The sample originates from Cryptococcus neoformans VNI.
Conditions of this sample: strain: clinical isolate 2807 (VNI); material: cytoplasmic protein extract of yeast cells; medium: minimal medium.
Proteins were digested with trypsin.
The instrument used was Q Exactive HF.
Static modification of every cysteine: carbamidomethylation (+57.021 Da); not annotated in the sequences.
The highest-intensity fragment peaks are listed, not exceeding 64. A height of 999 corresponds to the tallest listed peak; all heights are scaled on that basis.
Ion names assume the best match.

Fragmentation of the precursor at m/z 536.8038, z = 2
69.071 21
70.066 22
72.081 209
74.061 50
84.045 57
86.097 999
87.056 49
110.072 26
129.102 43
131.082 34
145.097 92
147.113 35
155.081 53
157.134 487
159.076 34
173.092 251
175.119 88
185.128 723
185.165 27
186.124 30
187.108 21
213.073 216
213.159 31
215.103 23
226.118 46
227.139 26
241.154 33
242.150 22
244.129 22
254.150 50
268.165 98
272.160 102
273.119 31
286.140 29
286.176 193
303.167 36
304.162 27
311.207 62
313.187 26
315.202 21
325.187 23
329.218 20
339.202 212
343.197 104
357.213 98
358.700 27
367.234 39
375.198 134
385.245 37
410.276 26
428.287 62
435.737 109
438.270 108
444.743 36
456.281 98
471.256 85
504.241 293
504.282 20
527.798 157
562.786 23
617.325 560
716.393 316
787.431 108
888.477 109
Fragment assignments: [(175.119, "y1 +R"), (304.162, "y2 +E"), (375.198, "y3 +A"), (504.241, "y4 +E"), (617.325, "y5 +L"), (716.393, "y6 +V"), (358.700, "y6²⁺"), (787.431, "y7 +A"), (888.477, "y8 +T"), (444.743, "y8²⁺"), (185.128, "b2 +IA"), (286.176, "b3 +T"), (357.213, "b4 +A"), (456.281, "b5 +V"), (435.737, "y8-H2O²⁺"), (471.256, "y9-H2O²⁺"), (268.165, "b3-H2O"), (339.202, "b4-H2O"), (438.270, "b5-H2O"), (157.134, "a2"), (329.218, "a4"), (428.287, "a5"), (527.798, "parent-H2O²⁺"), (145.097, "int AT-CO"), (155.081, "int AT-H2O"), (173.092, "int AT"), (185.165, "int VL-CO"), (213.159, "int VL"), (226.118, "int ATA-H2O"), (244.129, "int ATA"), (254.150, "int TAV-H2O"), (272.160, "int TAV"), (343.197, "int ATAV"), (385.245, "int TAVL"), (72.081, "immonium V"), (74.061, "immonium T"), (84.045, "immonium E-H2O"), (86.097, "immonium L/I")]
Proposed peptide: IATAVLEAER
Est. probability: 99%
Modified residues: none
Calculated mass: 1071.5924 Da
Share of listed intensity explained: 87%
Cleavages seen: 8 of 9
Protein: Small subunit ribosomal protein S19e (CNAG_03000, J9VH03)
Position in protein: 132-141
Organism: Cryptococcus neoformans
Measured neutral mass: 1071.593 Da
Residues the ladder does not order: I1-A2